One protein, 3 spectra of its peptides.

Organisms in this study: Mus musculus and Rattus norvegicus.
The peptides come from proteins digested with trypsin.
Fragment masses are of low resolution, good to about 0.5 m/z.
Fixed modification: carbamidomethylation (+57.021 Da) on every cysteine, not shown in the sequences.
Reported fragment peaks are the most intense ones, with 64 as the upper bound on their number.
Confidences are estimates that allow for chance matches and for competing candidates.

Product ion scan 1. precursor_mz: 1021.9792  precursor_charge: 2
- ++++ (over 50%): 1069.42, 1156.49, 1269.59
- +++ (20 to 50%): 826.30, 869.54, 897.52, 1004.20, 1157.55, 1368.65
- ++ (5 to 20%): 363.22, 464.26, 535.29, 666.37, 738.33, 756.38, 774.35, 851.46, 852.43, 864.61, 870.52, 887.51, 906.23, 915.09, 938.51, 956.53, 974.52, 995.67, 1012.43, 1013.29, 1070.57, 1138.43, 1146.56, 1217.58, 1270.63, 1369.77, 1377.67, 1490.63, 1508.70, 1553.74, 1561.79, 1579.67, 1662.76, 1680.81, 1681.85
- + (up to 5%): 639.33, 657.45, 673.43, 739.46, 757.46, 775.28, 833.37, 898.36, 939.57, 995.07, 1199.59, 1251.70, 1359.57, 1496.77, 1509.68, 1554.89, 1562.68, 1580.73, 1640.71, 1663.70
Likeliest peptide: TLTSSGQVISGDACMATSTR
Estimated probability: 99%
Peak annotations: y3 363.22, y4 464.26, y5 535.29, b7-H2O 657.45, y6 666.37, b8-H2O 756.38, b8 774.35, b8 isotope 775.28, y7 826.30, y17(2+) 864.61, b9-H2O 869.54, b9 887.51, y8 897.52, y8 isotope 898.36, y18(2+) 915.09, b10-H2O 956.53, b10 974.52, y9 1012.43, p-H2O(2+) 1013.29, y10 1069.42, y10 isotope 1070.57, y11-H2O 1138.43, b12 1146.56, y11 1156.49, y11 isotope 1157.55, b13-H2O 1199.59, b13 1217.58, y12-H2O 1251.70, y12 1269.59, y12 isotope 1270.63, b14-H2O 1359.57, y13 1368.65, y13 isotope 1369.77, b14 1377.67, b15-H2O 1490.63, y14 1496.77, b15 1508.70, b15 isotope 1509.68, y15 1553.74, y15 isotope 1554.89, b16-H2O 1561.79, b16 1579.67, b16 isotope 1580.73, y16 1640.71, b17-H2O 1662.76, b17 1680.81, b17 isotope 1681.85

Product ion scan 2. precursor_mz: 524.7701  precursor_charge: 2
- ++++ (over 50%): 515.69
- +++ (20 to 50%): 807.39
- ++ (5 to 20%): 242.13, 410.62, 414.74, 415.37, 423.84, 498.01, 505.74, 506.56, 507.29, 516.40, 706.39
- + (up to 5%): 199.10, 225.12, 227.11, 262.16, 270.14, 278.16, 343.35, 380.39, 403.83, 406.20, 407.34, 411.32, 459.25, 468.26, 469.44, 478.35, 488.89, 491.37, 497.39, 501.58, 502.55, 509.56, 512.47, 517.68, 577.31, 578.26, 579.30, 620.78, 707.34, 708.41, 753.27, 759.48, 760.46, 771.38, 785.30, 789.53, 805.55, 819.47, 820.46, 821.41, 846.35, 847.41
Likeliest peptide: LQTEVAEMK
Estimated probability: 99%
Peak annotations: b2-NH3 225.12, b2 242.13, y2 278.16, y4 478.35, p-H2O(2+) 515.69, y5 577.31, y6 706.39, y6 isotope 707.34, y7 807.39

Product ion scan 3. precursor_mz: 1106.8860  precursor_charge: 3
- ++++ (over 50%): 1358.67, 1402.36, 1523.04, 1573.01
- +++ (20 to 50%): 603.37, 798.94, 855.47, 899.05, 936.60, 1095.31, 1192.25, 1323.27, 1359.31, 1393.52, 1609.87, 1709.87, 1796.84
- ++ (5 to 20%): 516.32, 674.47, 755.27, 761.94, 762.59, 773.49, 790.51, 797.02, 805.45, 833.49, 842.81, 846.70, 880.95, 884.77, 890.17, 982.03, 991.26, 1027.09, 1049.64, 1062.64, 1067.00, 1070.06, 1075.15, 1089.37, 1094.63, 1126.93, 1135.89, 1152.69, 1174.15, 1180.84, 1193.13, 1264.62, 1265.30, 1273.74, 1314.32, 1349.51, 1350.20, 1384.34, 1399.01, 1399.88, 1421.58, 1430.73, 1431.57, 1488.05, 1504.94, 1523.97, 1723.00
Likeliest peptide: AITSSQGEHQINQMALSPSGTMLYVASGNAVR
Estimated probability: 90%
Peak annotations: y5 516.32, y6 603.37, y7 674.47, y15(2+) 761.94, y8 773.49, b15(2+) 798.94, y16(2+) 805.45, b16-H2O(2+) 846.70, b16(2+) 855.47, b17-H2O(2+) 890.17, b17(2+) 899.05, y9 936.60, b19-H2O(2+) 982.03, b19(2+) 991.26, y20(2+) 1027.09, y10 1049.64, b21(2+) 1070.06, y21-H2O(2+) 1075.15, b22(2+) 1135.89, b11 1152.69, y11 1180.84, b23(2+) 1192.25, b25-H2O(2+) 1314.32, b25(2+) 1323.27, b26(2+) 1358.67, b27(2+) 1402.36, b29(2+) 1488.05, b30(2+) or y15 1523.04, b31(2+) 1573.01, y16 1609.87, b16 1709.87, y17 1723.00, b17 1796.84

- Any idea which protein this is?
  Kinesin-like protein KIF21B (Kif21b, F1M5N7, Rattus norvegicus).